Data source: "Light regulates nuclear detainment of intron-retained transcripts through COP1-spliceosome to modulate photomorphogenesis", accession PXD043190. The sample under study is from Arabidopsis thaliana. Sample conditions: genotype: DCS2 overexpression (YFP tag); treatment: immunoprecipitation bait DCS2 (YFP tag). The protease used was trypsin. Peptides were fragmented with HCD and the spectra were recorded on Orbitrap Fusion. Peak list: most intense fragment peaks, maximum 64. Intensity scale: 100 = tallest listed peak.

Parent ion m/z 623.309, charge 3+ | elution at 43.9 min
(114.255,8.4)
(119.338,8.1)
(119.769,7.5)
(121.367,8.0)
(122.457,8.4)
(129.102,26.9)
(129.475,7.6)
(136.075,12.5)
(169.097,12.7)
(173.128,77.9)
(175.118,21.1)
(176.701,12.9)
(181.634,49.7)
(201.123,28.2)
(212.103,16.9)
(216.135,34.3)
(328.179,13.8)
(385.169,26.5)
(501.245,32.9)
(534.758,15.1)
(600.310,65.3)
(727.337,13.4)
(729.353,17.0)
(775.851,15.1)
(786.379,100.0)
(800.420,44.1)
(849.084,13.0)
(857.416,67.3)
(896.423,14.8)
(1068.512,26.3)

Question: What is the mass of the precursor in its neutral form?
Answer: Result 1866.905 Da; calc: (m/z − 1.00728) × 3.

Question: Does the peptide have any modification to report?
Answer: The answer is no.

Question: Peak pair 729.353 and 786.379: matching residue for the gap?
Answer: Spacing 57.026 -> glycine (G), residue mass 57.021.

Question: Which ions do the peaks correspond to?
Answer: 786.38 [y6], 173.13 [a2], 857.42 [y7], 600.31 [y4], 800.42 [b8], 216.14 [int. SK], 501.25 [y3], 201.12 [b2], 385.17 [int. PATD], 1068.51 [y9], 175.12 [y1], 729.35 [y5], 212.10 [int. PN], 534.76 [y9(2+)], 169.10 [int. PA], 136.08 [imm(Y)]

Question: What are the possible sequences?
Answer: SISKPATDPNAGEVYYR
Match confidence: near certain

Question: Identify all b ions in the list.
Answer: b2 and b8.

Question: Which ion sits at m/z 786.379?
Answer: Identity of m/z 786.379: y6 - the last 6 residues (GEVYYR), charge 1+.

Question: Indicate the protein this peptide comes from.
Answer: Alpha/beta-Hydrolases superfamily protein (C7A10.830, O23227), residues 268 to 284 (other genes whose proteins hold it: 3).

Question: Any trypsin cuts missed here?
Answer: No site was missed.